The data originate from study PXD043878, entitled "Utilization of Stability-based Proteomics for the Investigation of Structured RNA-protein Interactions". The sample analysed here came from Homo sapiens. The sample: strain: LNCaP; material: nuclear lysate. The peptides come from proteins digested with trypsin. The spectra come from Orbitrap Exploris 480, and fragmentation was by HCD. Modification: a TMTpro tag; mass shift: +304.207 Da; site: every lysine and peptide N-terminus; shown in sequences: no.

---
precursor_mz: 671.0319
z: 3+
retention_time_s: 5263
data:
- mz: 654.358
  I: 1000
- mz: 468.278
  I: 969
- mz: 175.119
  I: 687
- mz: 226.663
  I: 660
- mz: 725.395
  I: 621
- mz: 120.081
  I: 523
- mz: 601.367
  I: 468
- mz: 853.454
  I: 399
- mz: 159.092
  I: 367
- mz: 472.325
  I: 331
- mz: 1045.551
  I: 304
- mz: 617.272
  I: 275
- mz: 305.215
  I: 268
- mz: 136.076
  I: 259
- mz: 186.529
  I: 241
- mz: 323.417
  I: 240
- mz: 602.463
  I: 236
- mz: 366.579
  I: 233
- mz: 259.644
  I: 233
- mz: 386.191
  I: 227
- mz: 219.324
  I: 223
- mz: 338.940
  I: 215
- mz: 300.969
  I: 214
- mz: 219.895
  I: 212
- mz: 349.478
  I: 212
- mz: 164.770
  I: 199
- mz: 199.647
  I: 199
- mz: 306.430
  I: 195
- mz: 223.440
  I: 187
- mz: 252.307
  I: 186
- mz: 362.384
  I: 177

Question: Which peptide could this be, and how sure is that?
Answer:
#1 YWAQLDETVEALLR: 99%

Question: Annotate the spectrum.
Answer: Imm-Y 136.076, Imm-W 159.092, y1+ 175.119, whole tag 305.215, b1+ 468.278, y4+ 472.325, y5+ 601.367, b2+ 654.358, b3+ 725.395, b4+ 853.454, y9+ 1045.551

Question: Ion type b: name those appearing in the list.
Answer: b1, b2, b3 and b4.